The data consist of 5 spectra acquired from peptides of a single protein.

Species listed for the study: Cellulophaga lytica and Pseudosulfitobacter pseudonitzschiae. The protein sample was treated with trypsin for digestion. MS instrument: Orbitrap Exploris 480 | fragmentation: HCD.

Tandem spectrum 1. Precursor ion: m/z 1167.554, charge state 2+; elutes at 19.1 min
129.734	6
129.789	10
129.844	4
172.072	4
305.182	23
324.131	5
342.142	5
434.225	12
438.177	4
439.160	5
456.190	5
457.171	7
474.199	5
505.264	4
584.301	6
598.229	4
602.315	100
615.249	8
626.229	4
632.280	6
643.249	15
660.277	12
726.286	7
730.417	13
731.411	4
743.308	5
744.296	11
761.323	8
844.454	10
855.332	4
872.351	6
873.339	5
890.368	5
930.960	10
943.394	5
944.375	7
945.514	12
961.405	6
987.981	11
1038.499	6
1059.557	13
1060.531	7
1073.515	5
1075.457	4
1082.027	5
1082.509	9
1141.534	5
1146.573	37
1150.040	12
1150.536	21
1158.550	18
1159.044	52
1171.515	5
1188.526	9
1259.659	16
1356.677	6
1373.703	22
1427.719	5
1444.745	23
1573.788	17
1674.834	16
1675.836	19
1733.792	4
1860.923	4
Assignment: GNSTNWTEANLSNTNKPAEGTK (prob. 0.99)
Peak annotations: 602.315 y(6); 1159.044 parent-NH3++; 1146.573 y(11); 1444.745 y(14); 305.182 y(3); 1373.703 y(13); 1675.836 y(16) iso1; 1158.550 parent-H2O++; 1573.788 y(15); 1674.834 y(16); 1259.659 y(12); 643.249 b(6)-NH3; 1059.557 y(10); 730.417 y(7); 945.514 y(9); 434.225 y(4); 660.277 b(6); 744.296 b(7)-NH3; 987.981 y(18)++; 930.960 y(17)++; 844.454 y(8); 1188.526 b(11); 761.323 b(7); 457.171 b(5)-NH3; 944.375 b(9)-NH3; 1356.677 y(13)-NH3; 632.280 a(6); 584.301 y(6)-H2O; 1038.499 y(19)++; 961.405 b(9); 872.351 b(8)-H2O; 1082.027 y(20)++; 943.394 b(9)-H2O; 456.190 b(5)-H2O; 1171.515 b(11)-NH3; 1427.719 y(14)-NH3; 342.142 b(4)-H2O; 1073.515 y(20)-NH3++; 474.199 b(5); 873.339 b(8)-NH3; 743.308 b(7)-H2O; 890.368 b(8); 1860.923 y(17); 172.072 b(2); 1075.457 b(10); 505.264 y(5)

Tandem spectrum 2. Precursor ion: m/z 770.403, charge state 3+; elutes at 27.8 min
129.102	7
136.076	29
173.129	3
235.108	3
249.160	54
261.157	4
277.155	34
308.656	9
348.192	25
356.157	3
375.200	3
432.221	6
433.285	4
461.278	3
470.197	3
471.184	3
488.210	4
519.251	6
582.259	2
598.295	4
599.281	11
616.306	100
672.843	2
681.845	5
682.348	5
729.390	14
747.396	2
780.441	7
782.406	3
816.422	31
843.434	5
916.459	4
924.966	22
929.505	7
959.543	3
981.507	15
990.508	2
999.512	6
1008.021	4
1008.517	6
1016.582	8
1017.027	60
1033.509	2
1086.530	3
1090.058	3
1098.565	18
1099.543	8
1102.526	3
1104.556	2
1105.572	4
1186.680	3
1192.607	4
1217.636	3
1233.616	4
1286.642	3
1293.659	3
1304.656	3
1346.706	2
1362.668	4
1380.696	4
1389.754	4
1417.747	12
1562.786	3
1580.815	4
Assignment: IYAIYRPNGGSTSLSLPSGNNK (prob. 0.99)
Peak annotations: 616.306 y(6); 1017.027 y(20)++; 249.160 a(2); 277.155 b(2); 816.422 y(8); 136.076 imm. Y; 348.192 b(3); 924.966 y(18)++; 1098.565 y(21)++; 981.507 y(19)++; 729.390 y(7); 599.281 y(6)-NH3; 308.656 y(6)++; 780.441 b(6); 929.505 y(9); 129.102 y(1)-H2O; 1008.517 y(20)-NH3++; 999.512 y(10)-NH3; 519.251 y(5); 432.221 y(4); 843.434 y(17)++; 682.348 b(13)-H2O++ iso1; 681.845 b(13)-H2O++; 598.295 y(6)-H2O; 1192.607 b(11); 1380.696 b(13); 1008.021 y(20)-H2O++; 1105.572 b(10); 1580.815 b(15); 916.459 y(18)-NH3++; 261.157 y(2); 433.285 a(4); 470.197 internal PSGNN; 461.278 b(4); 1293.659 b(12); 356.157 internal PSGN; 375.200 y(3); 1562.786 b(15)-H2O; 235.108 internal YA; 747.396 b(14)++

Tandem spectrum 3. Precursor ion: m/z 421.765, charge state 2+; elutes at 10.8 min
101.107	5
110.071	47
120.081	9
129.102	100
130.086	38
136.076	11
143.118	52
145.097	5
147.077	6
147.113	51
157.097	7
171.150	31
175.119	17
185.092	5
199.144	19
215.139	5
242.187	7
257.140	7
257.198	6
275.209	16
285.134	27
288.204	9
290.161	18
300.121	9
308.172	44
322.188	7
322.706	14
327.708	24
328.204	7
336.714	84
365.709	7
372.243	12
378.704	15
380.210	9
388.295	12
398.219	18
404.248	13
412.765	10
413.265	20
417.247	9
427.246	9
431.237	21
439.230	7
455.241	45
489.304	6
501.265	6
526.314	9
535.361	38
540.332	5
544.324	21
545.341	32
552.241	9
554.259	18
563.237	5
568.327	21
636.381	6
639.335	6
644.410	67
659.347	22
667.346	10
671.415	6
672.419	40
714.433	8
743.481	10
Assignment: GIHFIKK (prob. 0.90)
Peak annotations: 129.102 y(1)-H2O; 336.714 y(5)++; 143.118 a(2); 147.113 y(1); 110.071 imm. H; 455.241 b(4); 308.172 b(3); 672.419 y(5); 535.361 y(4); 130.086 y(1)-NH3; 285.134 internal HF; 568.327 b(5); 398.219 internal IHF; 290.161 b(3)-H2O; 275.209 y(2); 388.295 y(3); 412.765 parent-H2O++; 120.081 imm. F; 427.246 a(4); 526.314 internal HFIK; 242.187 internal IK; 328.204 y(5)-NH3++; 257.140 internal HF-CO; 257.198 y(2)-H2O; 540.332 a(5); 101.107 imm. K

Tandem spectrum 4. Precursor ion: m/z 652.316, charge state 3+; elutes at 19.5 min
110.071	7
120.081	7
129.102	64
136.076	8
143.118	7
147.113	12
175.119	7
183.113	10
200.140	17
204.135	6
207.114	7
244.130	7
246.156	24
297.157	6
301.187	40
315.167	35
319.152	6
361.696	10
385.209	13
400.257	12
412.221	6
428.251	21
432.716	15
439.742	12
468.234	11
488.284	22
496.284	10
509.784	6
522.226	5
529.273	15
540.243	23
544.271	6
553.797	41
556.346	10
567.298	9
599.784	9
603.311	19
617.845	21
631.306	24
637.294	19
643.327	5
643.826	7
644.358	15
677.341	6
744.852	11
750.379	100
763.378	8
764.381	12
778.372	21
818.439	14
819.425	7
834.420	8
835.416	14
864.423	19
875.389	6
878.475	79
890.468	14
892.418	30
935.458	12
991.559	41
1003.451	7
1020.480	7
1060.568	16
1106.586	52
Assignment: VTHSDPLNAQNFSNEPGK (prob. 0.99)
Peak annotations: 750.379 b(7); 129.102 y(1)-H2O; 301.187 y(3); 892.418 y(8); 631.306 y(6); 540.243 b(5); 778.372 y(7); 864.423 b(8); 637.294 b(6); 432.716 b(8)++; 935.458 b(9); 147.113 y(1); 468.234 b(9)++; 183.113 b(2)-H2O; 1003.451 y(9)-NH3; 110.071 imm. H; 1020.480 y(9); 120.081 imm. F; 204.135 y(2); 875.389 y(8)-NH3; 544.271 y(5); 412.221 y(4)-H2O; 319.152 b(6)++; 522.226 b(5)-H2O

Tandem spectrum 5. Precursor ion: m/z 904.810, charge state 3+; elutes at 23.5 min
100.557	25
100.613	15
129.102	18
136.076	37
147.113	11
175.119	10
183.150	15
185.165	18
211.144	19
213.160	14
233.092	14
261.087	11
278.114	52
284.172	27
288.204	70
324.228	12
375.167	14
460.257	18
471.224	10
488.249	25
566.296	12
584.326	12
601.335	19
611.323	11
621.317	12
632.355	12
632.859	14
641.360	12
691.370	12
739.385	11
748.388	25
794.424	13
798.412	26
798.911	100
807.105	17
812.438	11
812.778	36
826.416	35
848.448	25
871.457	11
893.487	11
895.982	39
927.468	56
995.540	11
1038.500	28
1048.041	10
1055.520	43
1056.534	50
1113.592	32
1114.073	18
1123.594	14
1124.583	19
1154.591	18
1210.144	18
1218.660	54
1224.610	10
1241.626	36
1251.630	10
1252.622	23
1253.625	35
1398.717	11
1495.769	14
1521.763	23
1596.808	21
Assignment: YNPLIGNKSNLTGVSVQTSQNNVHK (prob. 0.99)
Peak annotations: 927.468 y(8); 278.114 b(2); 1056.534 y(20)++; 1055.520 y(9); 136.076 imm. Y; 1241.626 y(11); 826.416 y(7); 1038.500 y(9)-NH3; 284.172 y(2); 488.249 b(4); 601.335 b(5); 1154.591 y(10); 129.102 y(1)-H2O; 460.257 a(4); 375.167 b(3); 621.317 y(11)++; 324.228 internal PLI; 893.487 b(17)++; 739.385 y(6); 147.113 y(1); 812.438 y(23)+++; 611.323 y(5); 261.087 b(2)-NH3; 1048.041 y(20)-NH3++; 1224.610 y(11)-NH3; 471.224 b(4)-NH3

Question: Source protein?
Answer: Carbohydrate binding family 6 (Celly_3114, F0RDX6, Cellulophaga lytica).

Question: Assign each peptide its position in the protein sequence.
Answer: YNPLIGNKSNLTGVSVQTSQNNVHK (434-458), IYAIYRPNGGSTSLSLPSGNNK (578-599), GNSTNWTEANLSNTNKPAEGTK (716-737), VTHSDPLNAQNFSNEPGK (1008-1025), GIHFIKK (1227-1233).

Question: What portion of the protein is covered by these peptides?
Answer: Of 1233 residues, they cover 94 (8%).